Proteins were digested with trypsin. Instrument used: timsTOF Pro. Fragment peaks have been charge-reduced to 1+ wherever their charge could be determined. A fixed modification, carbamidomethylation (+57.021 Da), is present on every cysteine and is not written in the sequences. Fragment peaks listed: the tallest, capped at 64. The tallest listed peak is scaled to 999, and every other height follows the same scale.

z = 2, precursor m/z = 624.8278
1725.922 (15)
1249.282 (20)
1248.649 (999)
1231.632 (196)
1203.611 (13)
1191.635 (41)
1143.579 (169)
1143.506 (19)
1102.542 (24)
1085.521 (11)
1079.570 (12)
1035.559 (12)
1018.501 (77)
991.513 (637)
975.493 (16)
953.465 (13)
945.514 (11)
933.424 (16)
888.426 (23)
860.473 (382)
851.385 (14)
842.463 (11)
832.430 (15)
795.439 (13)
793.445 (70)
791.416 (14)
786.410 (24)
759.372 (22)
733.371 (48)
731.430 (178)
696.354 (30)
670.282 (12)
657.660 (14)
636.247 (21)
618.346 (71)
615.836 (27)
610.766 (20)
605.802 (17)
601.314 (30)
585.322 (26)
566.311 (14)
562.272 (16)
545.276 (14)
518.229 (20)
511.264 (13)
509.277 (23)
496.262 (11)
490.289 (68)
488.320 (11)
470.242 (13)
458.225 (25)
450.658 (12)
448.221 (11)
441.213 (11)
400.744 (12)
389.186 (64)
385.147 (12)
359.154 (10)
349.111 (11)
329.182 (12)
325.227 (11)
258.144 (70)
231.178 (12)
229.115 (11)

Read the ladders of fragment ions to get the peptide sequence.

Since the precursor at m/z 624.8278 has charge 2+, its neutral mass is 1247.641 Da.

y series (read from the C-terminus; start 19.018, water plus a proton):
y 490.289: +471.271 = an open gap
y 618.346: +128.057 = Q
y 731.430: +113.084 = L/I
y 860.473: +129.043 = E
y 991.513: +131.040 = M
y 1191.635: +200.122 = a mass that would fit L/I + S, or T + V
The last y ion falls 57.01 short of MH+, which corresponds to G

In the b series, reading runs from the N-terminus and begins at a proton (1.007):
b2 258.144: +257.137 = a mass that would fit E + K, or R + T
b3 389.186: +131.042 = M
b4 518.229: +129.043 = E
b6 759.372: +241.143 = a mass that would fit L/I + Q
b 1102.542: +343.170 = an open gap
Difference between MH+ less water and the last b ion: 128.10 = K

From these steps alone: G[gap 200.122]MELQ[gap 343.170]K. Any L could be I.

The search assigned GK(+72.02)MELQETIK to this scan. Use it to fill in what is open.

Gap 200.122 -> K(+72.02) (200.116)
Gap 343.170 -> ETI (343.174)
Total: 1247.643 Da calculated, 1247.641 Da from the precursor.

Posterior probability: 90%
Matched peaks:
490.289: y4
618.346: y5
731.430: y6
860.473: y7
991.513: y8
496.262: y8^2
1191.635: y9
258.144: b2
389.186: b3
518.229: b4
759.372: b6
1102.542: b9
601.314: y5-17
842.463: y7-18
1085.521: b9-17
1248.649: precursor